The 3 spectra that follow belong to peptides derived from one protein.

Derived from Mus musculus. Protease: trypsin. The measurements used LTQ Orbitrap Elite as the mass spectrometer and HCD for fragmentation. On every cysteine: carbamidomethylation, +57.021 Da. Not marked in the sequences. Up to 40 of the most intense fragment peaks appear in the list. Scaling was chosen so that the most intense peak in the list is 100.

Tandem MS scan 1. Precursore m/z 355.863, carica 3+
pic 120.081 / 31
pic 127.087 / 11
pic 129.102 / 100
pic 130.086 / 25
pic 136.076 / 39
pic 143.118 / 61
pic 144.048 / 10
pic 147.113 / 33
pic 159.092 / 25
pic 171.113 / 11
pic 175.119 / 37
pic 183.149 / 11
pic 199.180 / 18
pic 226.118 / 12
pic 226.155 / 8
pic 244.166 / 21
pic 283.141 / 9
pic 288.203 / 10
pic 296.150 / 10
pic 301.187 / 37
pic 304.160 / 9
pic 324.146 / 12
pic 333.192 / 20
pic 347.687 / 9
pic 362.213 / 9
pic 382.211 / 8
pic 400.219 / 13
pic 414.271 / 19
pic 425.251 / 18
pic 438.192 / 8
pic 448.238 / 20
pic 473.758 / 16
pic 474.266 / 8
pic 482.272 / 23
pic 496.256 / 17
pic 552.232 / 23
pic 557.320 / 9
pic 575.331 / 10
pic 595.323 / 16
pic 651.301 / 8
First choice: AVGDKVYWK - high
Marked peaks: y1 = 147.113 | y2 = 333.192 | y3 = 496.256 | y4 = 595.323 | y5 2+ = 362.213 | y7 2+ = 448.238 | b2 = 171.113 | y1-H2O = 129.102 | y1-NH3 = 130.086 | a2 = 143.118 | int VGDK = 400.219 | immonium Y = 136.076 | immonium W = 159.092

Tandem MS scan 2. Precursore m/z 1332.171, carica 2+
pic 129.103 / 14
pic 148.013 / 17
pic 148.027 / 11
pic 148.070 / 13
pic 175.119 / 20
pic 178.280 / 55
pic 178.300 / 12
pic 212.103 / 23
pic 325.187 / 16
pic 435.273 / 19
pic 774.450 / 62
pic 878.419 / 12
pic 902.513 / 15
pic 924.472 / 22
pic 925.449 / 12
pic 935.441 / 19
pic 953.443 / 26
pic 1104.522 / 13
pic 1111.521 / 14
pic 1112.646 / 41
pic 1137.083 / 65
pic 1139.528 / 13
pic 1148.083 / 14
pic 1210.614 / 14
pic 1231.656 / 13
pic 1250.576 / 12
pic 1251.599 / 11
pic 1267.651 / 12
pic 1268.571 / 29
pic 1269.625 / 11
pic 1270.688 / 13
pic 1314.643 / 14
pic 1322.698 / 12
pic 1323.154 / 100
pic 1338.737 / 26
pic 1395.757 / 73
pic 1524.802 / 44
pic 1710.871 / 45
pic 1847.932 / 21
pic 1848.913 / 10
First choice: ENFPNLTHWEGPEPLQPLEFLR - high
Marked peaks: y1 = 175.119 | y3 = 435.273 | y6 = 774.450 | y7 = 902.513 | y9 = 1112.646 | y11 = 1338.737 | y12 = 1395.757 | y13 = 1524.802 | y14 = 1710.871 | y15 = 1847.932 | y15 2+ = 924.472 | y19 2+ = 1137.083 | y20 2+ = 1210.614 | y21 2+ = 1267.651 | b8 = 953.443 | b9 = 1139.528 | b10 = 1268.571 | b8-H2O = 935.441 | b10-H2O = 1250.576 | a8 = 925.449 | p-H2O 2+ = 1323.154 | int PN = 212.103 | int PNL = 325.187

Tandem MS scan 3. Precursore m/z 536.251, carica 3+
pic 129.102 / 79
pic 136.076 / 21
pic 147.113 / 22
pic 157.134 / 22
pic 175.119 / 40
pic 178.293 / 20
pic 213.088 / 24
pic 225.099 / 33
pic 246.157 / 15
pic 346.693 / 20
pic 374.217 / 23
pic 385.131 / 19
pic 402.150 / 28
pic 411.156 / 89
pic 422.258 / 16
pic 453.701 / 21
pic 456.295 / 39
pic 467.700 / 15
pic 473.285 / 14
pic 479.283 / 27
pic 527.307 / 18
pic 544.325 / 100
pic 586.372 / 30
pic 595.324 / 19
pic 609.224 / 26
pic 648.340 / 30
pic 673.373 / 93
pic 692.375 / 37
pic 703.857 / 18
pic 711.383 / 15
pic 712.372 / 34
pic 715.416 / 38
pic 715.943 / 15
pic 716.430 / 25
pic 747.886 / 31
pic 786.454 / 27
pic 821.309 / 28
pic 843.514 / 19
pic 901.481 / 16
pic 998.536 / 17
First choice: SHCHSPDIEGLQAR - high
Marked peaks: y1 = 175.119 | y2 = 246.157 | y3 = 374.217 | y5 = 544.325 | y6 = 673.373 | y7 = 786.454 | y8 = 901.481 | y9 = 998.536 | b2 = 225.099 | b3 = 385.131 | b5 = 609.224 | b7 = 821.309 | b7 2+ = 411.156 | b8 2+ = 467.700 | b7-H2O 2+ = 402.150 | int PD = 213.088

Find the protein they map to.
FLYWCH-type zinc finger-containing protein 1 (Flywch1, Q8CI03).

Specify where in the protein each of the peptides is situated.
AVGDKVYWK (114-122), SHCHSPDIEGLQAR (290-303), ENFPNLTHWEGPEPLQPLEFLR (562-583).

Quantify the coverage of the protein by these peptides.
7% of the protein: 45 of 673 residues.